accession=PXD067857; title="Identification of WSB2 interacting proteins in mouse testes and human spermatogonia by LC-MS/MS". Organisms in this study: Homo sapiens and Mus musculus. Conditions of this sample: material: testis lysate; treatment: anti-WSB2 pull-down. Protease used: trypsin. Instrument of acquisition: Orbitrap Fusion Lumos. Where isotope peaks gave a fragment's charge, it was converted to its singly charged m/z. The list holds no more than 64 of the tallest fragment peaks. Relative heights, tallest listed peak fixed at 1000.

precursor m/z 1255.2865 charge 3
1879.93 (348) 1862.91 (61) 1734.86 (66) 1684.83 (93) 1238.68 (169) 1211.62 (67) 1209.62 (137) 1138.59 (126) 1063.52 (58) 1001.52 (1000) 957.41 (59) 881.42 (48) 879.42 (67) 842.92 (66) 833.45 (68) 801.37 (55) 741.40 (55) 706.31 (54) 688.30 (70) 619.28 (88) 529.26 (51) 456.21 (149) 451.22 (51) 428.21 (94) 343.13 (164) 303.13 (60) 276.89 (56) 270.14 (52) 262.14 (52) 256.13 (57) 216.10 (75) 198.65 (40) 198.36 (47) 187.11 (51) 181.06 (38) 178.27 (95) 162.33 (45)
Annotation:
187.11  SV internal
216.10  b2+
262.14  y2+
270.14  PAT internal
303.13  b3+
343.13  b4-NH3+
451.22  YSLS internal
456.21  b5-NH3+
619.28  b6-NH3+
706.31  b7-NH3+
833.45  y7+
1001.52  y9+
1138.59  y10+
1209.62  y11+
1862.91  y17-NH3+
1879.93  y17+
Hits:
  QSSGLYSLSSVVSVTSSSQPVTC(cam)NVAHPATNTK(fo)VDK 0.35
  other 0.65